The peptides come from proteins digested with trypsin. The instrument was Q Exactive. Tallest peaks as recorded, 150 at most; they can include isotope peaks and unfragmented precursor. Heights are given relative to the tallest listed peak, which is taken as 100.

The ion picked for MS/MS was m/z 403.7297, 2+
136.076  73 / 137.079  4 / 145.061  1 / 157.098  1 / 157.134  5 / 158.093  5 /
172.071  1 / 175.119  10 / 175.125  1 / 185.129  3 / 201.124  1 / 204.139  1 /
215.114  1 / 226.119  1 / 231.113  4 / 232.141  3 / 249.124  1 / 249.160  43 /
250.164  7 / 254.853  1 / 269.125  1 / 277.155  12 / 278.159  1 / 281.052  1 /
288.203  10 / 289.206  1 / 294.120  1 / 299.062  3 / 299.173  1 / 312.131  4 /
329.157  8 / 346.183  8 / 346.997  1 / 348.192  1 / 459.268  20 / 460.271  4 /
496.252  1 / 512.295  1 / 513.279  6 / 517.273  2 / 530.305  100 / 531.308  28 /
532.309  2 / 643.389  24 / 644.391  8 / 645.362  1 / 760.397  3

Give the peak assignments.
175.12  y1+
232.14  y2+
346.18  y3+
459.27  y4+
530.31  y5+
643.39  y6+
277.16  b2+
348.19  b3+
158.09  y1-NH3+
215.11  y2-NH3+
329.16  y3-NH3+
513.28  y5-NH3+
249.16  a2+
157.13  int LA-CO
172.07  int NG
185.13  int LA
299.17  int ALN
136.08  Y immonium
137.08  Y immonium M+1
250.16  a2+ M+1
278.16  b2+ M+1
460.27  y4+ M+1
531.31  y5+ M+1
532.31  y5+ M+2
644.39  y6+ M+1

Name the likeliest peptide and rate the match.
YLALNGR
P(correct): 99%
Alternative assignments: none close

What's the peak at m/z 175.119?
It is y1+ at m/z 175.119: the last residue (R), charge 1+.

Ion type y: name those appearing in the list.
y1, y2, y3, y4, y5 and y6.

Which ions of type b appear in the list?
b2 and b3.